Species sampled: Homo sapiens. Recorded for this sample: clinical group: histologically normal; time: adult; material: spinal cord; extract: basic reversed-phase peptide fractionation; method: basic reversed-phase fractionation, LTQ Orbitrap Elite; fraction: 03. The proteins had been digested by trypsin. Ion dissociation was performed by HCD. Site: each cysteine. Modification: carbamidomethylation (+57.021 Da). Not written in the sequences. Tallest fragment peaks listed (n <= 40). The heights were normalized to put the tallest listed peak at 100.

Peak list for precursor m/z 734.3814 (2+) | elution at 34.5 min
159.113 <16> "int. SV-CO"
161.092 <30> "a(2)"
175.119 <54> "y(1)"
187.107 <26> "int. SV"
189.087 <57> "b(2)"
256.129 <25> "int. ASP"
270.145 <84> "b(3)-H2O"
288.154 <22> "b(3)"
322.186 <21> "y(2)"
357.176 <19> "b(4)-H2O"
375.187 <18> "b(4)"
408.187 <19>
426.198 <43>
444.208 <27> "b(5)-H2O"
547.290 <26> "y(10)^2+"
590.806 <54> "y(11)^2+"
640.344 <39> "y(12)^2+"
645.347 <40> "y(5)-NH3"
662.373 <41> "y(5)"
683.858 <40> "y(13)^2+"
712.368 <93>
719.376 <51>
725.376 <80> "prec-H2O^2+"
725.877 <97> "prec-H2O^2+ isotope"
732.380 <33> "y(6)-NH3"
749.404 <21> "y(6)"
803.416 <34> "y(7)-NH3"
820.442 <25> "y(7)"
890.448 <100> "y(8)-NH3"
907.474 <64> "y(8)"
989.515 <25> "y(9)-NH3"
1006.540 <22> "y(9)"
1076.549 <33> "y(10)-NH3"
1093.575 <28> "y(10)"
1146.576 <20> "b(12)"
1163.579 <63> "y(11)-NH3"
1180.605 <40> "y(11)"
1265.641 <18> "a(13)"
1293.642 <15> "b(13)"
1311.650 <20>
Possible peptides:
#1 TSVSSVSASPSRFR [0.99]
Elemental formula: C61H102N20O22 | Calculated mass: 1466.7478 Da | Precursor mass error: +0.3 ppm | Intensity explained: 86% | Bond coverage: 11 of 13 | Source protein: Neurofilament heavy polypeptide (NEFH, P12036) | Species: Homo sapiens | Residues whose order the peaks leave open: P10-R12